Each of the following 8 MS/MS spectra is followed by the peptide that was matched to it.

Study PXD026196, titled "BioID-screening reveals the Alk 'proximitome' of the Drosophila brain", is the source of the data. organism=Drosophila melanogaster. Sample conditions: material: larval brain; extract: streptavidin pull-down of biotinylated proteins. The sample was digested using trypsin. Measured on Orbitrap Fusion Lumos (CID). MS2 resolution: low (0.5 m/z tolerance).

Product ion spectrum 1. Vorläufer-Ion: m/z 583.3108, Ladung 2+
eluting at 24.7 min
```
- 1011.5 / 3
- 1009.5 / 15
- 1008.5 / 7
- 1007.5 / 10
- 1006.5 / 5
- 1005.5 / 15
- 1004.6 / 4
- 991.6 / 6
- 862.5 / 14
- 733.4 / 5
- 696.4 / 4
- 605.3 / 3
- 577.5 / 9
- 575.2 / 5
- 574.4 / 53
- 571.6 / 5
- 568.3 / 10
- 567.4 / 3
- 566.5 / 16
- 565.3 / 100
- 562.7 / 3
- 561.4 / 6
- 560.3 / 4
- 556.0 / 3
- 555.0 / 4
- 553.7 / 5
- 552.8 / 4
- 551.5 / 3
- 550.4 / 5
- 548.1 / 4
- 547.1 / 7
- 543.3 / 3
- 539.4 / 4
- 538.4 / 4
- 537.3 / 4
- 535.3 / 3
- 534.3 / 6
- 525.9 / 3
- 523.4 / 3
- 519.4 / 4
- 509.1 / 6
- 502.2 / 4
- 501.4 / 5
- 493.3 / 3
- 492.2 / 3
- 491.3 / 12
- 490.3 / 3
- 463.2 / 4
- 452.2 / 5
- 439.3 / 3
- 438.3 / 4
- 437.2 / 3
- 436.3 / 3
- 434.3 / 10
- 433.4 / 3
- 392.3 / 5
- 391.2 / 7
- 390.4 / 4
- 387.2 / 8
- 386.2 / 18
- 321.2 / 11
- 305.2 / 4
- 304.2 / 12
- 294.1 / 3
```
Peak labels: y2 +ER at 304.2; y3 +E at 433.4; b1 +[TMTpro]-S at 392.3; b2 +A at 463.2; b3 +A at 534.3; b4 +A at 605.3; b5 +Q at 733.4; b6 +E at 862.5; b7 +E at 991.6; y4-H2O at 543.3; a4 at 577.5; prec-H2O++ at 574.4
Proposed peptide: [TMTpro]-SAAAQEER, 0.98
Backbone bonds with an ion: 7 of 7

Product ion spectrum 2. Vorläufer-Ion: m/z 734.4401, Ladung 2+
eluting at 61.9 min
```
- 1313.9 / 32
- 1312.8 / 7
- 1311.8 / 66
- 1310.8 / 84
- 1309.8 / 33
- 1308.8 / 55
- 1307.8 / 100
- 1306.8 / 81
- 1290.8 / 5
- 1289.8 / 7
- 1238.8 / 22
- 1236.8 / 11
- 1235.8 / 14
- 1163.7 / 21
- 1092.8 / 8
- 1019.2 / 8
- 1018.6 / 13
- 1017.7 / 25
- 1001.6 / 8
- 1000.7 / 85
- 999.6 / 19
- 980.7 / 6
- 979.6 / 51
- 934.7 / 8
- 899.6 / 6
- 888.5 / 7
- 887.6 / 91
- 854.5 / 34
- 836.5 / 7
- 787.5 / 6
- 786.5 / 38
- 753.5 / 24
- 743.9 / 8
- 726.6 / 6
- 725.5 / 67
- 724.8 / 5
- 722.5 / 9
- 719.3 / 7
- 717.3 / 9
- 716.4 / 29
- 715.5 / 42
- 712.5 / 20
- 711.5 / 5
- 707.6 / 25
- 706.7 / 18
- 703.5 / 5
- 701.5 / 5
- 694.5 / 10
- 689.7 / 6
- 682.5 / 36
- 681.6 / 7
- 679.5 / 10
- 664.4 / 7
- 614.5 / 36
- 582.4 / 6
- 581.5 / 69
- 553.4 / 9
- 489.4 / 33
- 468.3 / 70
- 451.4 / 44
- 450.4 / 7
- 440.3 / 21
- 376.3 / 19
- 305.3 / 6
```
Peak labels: y1 +K[TMTpro] at 451.4; y2 +Y at 614.5; y3 +T at 715.5; y4 +A at 786.5; y5 +T at 887.6; y6 +I at 1000.7; b1 +[TMTpro]-Y at 468.3; b2 +I at 581.5; b3 +T at 682.5; b4 +A at 753.5; b5 +T at 854.5; b6 +Y at 1017.7; b3-H2O at 664.4; b5-H2O at 836.5; b6-H2O at 999.6; a1 at 440.3; a2 at 553.4; prec-H2O++ at 725.5; b2 isotope at 582.4; y4 isotope at 787.5; y5 isotope at 888.5; y6 isotope at 1001.6; b6 isotope at 1018.6
Proposed peptide: [TMTpro]-YITATYK[TMTpro], 0.99
Backbone bonds with an ion: 6 of 6

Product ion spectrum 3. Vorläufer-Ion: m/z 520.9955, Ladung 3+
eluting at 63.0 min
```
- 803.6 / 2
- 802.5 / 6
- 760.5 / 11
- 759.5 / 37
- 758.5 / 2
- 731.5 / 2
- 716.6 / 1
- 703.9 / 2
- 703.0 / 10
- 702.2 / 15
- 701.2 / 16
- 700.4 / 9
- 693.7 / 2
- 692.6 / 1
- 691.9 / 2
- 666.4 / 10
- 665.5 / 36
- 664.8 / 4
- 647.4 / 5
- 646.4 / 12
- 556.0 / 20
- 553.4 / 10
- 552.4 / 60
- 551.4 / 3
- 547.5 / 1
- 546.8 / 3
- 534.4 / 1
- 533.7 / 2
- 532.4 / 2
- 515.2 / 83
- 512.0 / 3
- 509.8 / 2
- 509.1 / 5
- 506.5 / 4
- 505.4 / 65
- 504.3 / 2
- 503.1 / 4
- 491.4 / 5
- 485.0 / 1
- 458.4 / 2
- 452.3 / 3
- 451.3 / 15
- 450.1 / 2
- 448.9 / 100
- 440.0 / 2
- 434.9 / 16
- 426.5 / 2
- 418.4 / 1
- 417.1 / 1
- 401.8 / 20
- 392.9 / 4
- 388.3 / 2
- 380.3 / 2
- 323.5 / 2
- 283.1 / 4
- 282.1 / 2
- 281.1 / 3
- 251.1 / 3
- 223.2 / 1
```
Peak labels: y1 +K[TMTpro] at 451.3; y2 +T at 552.4; y3 +L at 665.5; y4 +H at 802.5; y4++ at 401.8; y5++ +L at 458.4; b2 +[TMTpro]-LN at 532.4; b3 +N at 646.4; b4 +L at 759.5; b5++ +H at 448.9; b6++ +L at 505.4; b7++ +T at 556.0; y1 isotope at 452.3; y2 isotope at 553.4; y3 isotope at 666.4; b4 isotope at 760.5; y4 isotope at 803.6
Proposed peptide: [TMTpro]-LNNLHLTK[TMTpro], 0.99
Backbone bonds with an ion: 6 of 7

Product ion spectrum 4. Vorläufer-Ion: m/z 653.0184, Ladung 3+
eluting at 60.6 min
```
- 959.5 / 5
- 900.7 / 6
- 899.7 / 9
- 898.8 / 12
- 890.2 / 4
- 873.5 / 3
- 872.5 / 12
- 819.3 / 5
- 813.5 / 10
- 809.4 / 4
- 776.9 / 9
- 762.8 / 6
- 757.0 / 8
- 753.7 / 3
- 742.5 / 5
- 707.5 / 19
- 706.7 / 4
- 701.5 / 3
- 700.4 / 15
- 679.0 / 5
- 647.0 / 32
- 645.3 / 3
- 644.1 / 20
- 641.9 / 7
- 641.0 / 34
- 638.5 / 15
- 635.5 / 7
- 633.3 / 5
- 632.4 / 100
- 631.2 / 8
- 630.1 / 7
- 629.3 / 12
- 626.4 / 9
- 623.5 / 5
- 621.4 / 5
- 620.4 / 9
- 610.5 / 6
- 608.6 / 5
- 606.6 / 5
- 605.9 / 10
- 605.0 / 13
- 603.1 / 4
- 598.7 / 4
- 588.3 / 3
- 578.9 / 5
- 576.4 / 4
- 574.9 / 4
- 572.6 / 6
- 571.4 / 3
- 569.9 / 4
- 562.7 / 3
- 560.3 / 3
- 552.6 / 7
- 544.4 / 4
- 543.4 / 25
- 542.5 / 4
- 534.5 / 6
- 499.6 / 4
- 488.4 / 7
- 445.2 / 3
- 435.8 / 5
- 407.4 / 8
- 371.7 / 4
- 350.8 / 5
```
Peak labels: y7 at 700.4; y9 +GD at 872.5; y10 +S at 959.5; b5 at 742.5; b6 +A at 813.5; b6++ at 407.4; b9++ +GQS at 543.4; b11-H2O++ at 620.4; b4 or b11++ at 629.3; prec-H2O+++ at 647.0; y7 isotope at 701.5; y9 isotope at 873.5
Proposed peptide: [TMTpro]-GPIGLAGQSGDPGLNGSR, 0.90
Backbone bonds with an ion: 5 of 17

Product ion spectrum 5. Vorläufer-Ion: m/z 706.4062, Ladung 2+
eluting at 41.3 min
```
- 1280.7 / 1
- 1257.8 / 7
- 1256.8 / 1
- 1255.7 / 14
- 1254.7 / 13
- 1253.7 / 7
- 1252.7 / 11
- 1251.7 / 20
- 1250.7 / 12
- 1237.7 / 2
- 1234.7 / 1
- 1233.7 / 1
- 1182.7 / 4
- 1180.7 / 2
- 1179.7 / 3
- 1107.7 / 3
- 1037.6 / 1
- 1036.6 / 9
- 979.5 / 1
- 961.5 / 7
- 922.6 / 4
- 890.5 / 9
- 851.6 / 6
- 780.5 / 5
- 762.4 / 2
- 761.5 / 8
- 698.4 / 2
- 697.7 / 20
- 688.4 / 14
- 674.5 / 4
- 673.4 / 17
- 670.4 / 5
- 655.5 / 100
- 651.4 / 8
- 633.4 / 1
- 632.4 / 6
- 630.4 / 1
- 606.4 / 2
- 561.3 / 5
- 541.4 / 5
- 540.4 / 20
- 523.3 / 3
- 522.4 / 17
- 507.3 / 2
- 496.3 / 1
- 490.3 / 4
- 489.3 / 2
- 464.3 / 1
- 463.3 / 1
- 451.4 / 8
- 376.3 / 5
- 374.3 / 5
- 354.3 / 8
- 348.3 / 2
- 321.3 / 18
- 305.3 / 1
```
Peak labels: y1 +K[TMTpro] at 451.4; y2 +A at 522.4; y3 +E at 651.4; y4 +E at 780.5; y5 +A at 851.6; y6 +A at 922.6; y7 +N at 1036.6; b1 +[TMTpro]-A at 376.3; b2 +N at 490.3; b3 +A at 561.3; b4 +A at 632.4; b5 +E at 761.5; b6 +E at 890.5; b7 +A at 961.5; a1 at 348.3; prec-H2O++ at 697.7; y2 isotope at 523.3; y7 isotope at 1037.6
Proposed peptide: [TMTpro]-ANAAEEAK[TMTpro], 0.99
Backbone bonds with an ion: 7 of 7 | Protein: Acetyl-CoA carboxylase, isoform A (Acc, A1Z784)

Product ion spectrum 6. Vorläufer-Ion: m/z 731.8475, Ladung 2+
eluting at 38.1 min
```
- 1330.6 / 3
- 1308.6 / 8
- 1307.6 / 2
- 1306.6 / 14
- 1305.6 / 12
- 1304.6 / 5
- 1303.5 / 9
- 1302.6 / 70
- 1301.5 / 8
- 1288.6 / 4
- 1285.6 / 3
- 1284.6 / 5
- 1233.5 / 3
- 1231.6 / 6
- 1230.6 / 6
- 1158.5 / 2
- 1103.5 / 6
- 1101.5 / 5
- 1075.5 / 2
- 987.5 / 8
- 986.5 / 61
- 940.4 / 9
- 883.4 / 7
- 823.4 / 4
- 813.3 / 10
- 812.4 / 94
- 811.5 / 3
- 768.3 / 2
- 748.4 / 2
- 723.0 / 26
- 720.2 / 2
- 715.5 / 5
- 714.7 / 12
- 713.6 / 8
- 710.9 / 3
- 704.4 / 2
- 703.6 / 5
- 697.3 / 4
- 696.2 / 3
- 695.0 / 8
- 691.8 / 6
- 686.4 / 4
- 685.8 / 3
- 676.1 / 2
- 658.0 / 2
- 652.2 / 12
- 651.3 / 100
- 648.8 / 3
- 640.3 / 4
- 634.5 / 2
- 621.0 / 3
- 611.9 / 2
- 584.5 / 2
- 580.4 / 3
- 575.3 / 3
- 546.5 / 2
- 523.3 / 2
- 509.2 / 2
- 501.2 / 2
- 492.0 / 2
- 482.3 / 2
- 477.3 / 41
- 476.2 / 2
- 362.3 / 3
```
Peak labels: y4 at 523.3; y5 +G at 580.4; y6 +A at 651.3; y8 +GD at 823.4; y9 +Y at 986.5; y10 +D at 1101.5; b1 +[TMTpro]-G at 362.3; b2 +D at 477.3; b3 +Y at 640.3; b4 +G at 697.3; b5 +D at 812.4; b6 +A at 883.4; b7 +G at 940.4; b8 +Y at 1103.5; b9 +Q at 1231.6; b10 +G at 1288.6; y7-H2O at 748.4; prec-H2O++ at 723.0; y6 isotope at 652.2; b5 isotope at 813.3; y9 isotope at 987.5
Proposed peptide: [TMTpro]-GDYGDAGYQGR, 0.99
Backbone bonds with an ion: 10 of 10

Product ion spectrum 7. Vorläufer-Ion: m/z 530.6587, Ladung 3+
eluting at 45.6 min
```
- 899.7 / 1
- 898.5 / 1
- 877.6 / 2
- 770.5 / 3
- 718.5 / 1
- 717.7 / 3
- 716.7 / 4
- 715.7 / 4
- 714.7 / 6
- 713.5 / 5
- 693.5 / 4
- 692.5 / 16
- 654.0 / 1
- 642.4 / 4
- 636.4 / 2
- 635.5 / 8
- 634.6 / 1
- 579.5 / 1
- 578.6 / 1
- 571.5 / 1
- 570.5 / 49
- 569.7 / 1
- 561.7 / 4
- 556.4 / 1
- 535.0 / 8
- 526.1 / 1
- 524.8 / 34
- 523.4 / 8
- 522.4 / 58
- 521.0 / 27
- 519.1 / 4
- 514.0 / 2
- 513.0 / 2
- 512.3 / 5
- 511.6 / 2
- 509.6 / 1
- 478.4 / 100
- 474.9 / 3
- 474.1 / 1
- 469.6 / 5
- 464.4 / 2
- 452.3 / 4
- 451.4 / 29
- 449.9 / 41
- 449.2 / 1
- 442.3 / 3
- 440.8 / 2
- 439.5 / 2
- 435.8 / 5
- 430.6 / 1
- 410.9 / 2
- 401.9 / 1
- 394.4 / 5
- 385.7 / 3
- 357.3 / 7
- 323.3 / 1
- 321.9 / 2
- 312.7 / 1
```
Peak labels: y1 +K[TMTpro] at 451.4; y2 +A at 522.4; y3 +L at 635.5; y4 +G at 692.5; y5++ +Q at 410.9; y6 +G at 877.6; y7++ +A at 474.9; b1 +[TMTpro]-H at 442.3; b3 +SL at 642.4; b4 +A at 713.5; b4++ at 357.3; b5 +G at 770.5; b5++ at 385.7; b6++ +Q at 449.9; b7++ +G at 478.4; b8++ +L at 535.0; b9++ +A at 570.5; prec-H2O+++ at 524.8; y1 isotope at 452.3; y2 isotope at 523.4; y3 isotope at 636.4; y4 isotope at 693.5
Proposed peptide: [TMTpro]-HSLAGQGLAK[TMTpro], 0.99
Backbone bonds with an ion: 8 of 9

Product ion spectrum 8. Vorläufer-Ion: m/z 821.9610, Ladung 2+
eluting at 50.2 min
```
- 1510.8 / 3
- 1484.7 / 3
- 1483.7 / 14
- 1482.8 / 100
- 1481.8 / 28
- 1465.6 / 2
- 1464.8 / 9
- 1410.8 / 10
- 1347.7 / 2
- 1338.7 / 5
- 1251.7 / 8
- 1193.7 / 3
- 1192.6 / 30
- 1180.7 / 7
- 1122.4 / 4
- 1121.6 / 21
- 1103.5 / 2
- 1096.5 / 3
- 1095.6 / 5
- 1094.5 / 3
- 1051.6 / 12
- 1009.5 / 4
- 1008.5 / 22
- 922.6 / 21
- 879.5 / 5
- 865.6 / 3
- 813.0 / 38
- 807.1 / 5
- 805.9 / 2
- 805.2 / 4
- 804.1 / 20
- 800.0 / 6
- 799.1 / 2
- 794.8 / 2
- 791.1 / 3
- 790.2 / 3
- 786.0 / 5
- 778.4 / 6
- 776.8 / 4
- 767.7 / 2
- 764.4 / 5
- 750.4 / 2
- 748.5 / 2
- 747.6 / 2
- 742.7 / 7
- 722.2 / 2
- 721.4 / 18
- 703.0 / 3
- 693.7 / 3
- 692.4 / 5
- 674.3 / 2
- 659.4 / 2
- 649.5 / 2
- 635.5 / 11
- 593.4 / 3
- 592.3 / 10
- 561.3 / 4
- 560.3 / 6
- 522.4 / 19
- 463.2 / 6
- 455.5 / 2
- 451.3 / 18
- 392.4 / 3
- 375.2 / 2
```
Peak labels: y1 +K[TMTpro] at 451.3; y2 +A at 522.4; y3 +L at 635.5; y4 +E at 764.4; y5 +T at 865.6; y6 +G at 922.6; y7 +E at 1051.6; y8 +E at 1180.7; y9 +A at 1251.7; b1 +[TMTpro]-S at 392.4; b2 +A at 463.2; b3 +E at 592.3; b4 +E at 721.4; b5 +G at 778.4; b6 +T at 879.5; b7 +E at 1008.5; b8 +L at 1121.6; b9 +A at 1192.6; b8-H2O at 1103.5; a5 at 750.4; prec-H2O++ at 813.0; b3 isotope at 593.4; b4 isotope at 722.2; b7 isotope at 1009.5; b8 isotope at 1122.4; b9 isotope at 1193.7
Proposed peptide: [TMTpro]-SAEEGTELAK[TMTpro], 0.99
Backbone bonds with an ion: 9 of 9 | Protein: RE03780p (Dmel\CG11131, Q9VNP6)